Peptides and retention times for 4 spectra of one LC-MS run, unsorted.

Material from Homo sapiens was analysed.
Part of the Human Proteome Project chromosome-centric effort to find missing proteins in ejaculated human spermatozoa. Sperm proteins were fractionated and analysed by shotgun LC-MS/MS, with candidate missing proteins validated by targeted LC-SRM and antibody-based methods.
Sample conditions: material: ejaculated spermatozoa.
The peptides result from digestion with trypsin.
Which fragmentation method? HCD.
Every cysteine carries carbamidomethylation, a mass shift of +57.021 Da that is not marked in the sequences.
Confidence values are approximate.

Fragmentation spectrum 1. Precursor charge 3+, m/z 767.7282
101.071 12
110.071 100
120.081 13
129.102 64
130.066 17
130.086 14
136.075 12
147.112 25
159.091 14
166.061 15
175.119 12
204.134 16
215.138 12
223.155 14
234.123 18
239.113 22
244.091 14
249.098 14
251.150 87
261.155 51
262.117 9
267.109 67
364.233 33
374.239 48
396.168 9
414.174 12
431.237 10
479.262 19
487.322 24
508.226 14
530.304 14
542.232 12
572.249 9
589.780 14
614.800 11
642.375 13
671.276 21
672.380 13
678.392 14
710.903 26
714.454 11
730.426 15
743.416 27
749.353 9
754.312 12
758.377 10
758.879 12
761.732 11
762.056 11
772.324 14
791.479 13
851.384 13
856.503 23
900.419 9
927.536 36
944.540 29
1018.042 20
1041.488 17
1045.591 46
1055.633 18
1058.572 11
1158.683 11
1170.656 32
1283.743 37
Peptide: HEFQETKDQLTTENIILGGK, very high, 99%
Assignments: imm(Q) 101.071, imm(H) 110.071, imm(F) 120.081, y1-H2O 129.102, y1-NH3 130.086, y1 147.112, y2 204.134, int(LT) 215.138, a2 239.113, int(DQ) 244.091, b2-H2O 249.098, y3 261.155, b2 267.109, y4 374.239, b3-H2O 396.168, b3 414.174, y5 487.322, b8²⁺ 508.226, b4 542.232, b9²⁺ 572.249, b5 671.276, y7 714.454, b6-H2O 754.312, p-H2O³⁺ 761.732, p-NH3³⁺ 762.056, b6 772.324, b14²⁺ 851.384, b7 900.419, y9 944.540, y18²⁺ 1018.042, y10 1045.591, y11 1158.683
Recorded at 49.3 min

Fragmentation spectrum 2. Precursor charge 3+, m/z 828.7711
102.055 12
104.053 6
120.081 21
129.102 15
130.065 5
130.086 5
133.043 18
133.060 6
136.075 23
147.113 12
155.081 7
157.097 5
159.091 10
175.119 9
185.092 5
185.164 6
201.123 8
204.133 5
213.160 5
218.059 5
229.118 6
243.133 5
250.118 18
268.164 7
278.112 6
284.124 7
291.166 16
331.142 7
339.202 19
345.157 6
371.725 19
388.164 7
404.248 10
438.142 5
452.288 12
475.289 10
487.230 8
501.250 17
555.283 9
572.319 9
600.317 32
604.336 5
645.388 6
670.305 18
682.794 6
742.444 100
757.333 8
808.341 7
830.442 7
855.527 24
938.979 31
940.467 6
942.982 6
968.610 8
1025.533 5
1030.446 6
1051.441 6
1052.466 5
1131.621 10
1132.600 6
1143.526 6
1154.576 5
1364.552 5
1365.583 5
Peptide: VGVCALPGGTLEDSCLLPGLAISGK, high, 90%
Assignments: imm(E) 102.055, a2 129.102, y1-NH3 130.086, imm(C(cam)) 133.043, y1 147.113, int(PG) 155.081, b2 157.097, int(IS) 201.123, y2 204.133, int(LE) 243.133, int(LPG) 268.164, y3 291.166, int(VCA) 331.142, int(ALPG) 339.202, int(CAL) 345.157, y8²⁺ 371.725, int(GVCA) 388.164, y4 404.248, int(PGLAI) 452.288, y5 475.289, b5 487.230, a6 572.319, b6 600.317, y7 645.388, y8 742.444, y9 855.527, y19²⁺ 942.982, y10 968.610, b11 1025.533, b12 1154.576
Recorded at 70.8 min

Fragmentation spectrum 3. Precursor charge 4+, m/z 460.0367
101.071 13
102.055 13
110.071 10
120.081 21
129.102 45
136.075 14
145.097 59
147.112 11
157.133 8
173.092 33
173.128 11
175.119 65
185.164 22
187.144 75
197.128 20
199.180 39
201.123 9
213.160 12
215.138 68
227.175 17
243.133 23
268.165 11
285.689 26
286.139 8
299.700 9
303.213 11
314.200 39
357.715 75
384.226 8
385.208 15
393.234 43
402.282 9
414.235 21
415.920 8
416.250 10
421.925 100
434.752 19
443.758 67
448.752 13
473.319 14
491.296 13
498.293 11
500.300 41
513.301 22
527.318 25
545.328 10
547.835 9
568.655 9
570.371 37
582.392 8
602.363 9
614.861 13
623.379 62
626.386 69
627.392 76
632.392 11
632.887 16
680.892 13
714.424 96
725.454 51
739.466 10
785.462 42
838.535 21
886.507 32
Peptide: VLKADVVLLTASGPAVKR, very high, 99%
Assignments: int(TA-CO) 145.097, int(TA) 173.092, y1 175.119, a2 185.164, int(LT-CO) 187.144, int(LT-H2O) 197.128, int(LL-CO) 199.180, b2 213.160, int(LT) 215.138, int(LL) 227.175, int(PAV) 268.165, y5²⁺ 285.689, int(ADV) 286.139, y2 303.213, y6²⁺ 314.200, y7²⁺ 357.715, y8-H2O²⁺ 384.226, int(ADVV) 385.208, y8²⁺ 393.234, y3 402.282, int(KADV) 414.235, y9-H2O²⁺ 434.752, y9²⁺ 443.758, y4 473.319, y10-H2O²⁺ 491.296, y10²⁺ 500.300, b5 527.318, y11-H2O²⁺ 547.835, y5 570.371, b6 626.386, y6 627.392, y7 714.424, b7 725.454, y8 785.462, b8 838.535, y9 886.507
Recorded at 51.2 min

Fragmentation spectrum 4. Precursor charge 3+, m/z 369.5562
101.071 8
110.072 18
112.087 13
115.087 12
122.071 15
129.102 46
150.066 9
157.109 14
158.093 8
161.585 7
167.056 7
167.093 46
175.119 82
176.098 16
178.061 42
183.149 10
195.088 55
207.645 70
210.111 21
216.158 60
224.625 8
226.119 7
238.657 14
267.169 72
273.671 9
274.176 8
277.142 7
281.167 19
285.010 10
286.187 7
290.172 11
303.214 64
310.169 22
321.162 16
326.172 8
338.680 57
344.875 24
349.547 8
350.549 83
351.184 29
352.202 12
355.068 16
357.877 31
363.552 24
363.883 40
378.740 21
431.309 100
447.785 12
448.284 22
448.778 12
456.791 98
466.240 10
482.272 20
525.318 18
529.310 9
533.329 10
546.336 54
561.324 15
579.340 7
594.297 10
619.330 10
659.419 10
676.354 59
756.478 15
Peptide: GHRPLDKKR, very high, 99%
Assignments: imm(H) 110.072, imm(R-NH3) 112.087, y1-H2O 157.109, y1-NH3 158.093, a2 167.093, y1 175.119, b3²⁺ 176.098, b2 195.088, y3-NH3²⁺ 207.645, y3²⁺ 216.158, b4²⁺ 224.625, y4²⁺ 273.671, b5²⁺ 281.167, y2-NH3 286.187, y2 303.214, int(PLD) 326.172, b6²⁺ 338.680, y8³⁺ 350.549, p-H2O³⁺ 363.552, p-NH3³⁺ 363.883, y6²⁺ 378.740, y3 431.309, y7-H2O²⁺ 447.785, y7²⁺ 456.791, int(RPLD) 482.272, y8²⁺ 525.318, y4-NH3 529.310, a5 533.329, y4 546.336, b5 561.324, y5 659.419, b6 676.354, y6 756.478
Recorded at 6.1 min